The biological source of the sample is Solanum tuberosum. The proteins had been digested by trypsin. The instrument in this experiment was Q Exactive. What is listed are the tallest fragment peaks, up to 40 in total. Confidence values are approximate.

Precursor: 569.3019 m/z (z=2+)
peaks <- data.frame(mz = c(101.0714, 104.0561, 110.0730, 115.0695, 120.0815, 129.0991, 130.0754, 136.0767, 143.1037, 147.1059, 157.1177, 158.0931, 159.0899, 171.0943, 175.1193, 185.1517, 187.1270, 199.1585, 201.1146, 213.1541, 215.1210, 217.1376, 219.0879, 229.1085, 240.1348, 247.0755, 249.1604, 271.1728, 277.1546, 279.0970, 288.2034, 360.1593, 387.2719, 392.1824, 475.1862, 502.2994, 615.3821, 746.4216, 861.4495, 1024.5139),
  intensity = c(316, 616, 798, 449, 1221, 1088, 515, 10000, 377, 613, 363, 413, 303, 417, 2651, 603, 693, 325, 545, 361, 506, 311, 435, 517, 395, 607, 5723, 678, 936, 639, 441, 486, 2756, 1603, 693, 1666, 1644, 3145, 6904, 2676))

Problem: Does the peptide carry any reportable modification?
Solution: Modifications to report: none.

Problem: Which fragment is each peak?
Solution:
y1: 175.1193
y2: 288.2034
y3: 387.2719
y4: 502.2994
y5: 615.3821
y6: 746.4216
y7: 861.4495
y8: 1024.5139
b2: 277.1546
b3: 392.1824
y1-NH3: 158.0931
a2: 249.1604
internal DM: 247.0755
internal YD: 279.0970
internal DMI: 360.1593
internal DMID: 475.1862
imm Y: 136.0767

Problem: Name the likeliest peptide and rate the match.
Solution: IYDMIDVLR
Certainty: secure, 99%

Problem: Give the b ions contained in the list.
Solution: b2 and b3.

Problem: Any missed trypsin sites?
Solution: No.

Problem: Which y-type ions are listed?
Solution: y1, y2, y3, y4, y5, y6, y7 and y8.

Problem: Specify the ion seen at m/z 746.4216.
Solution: The signal at m/z 746.4216 is annotated y6: the last 6 residues (MIDVLR), charge 1+.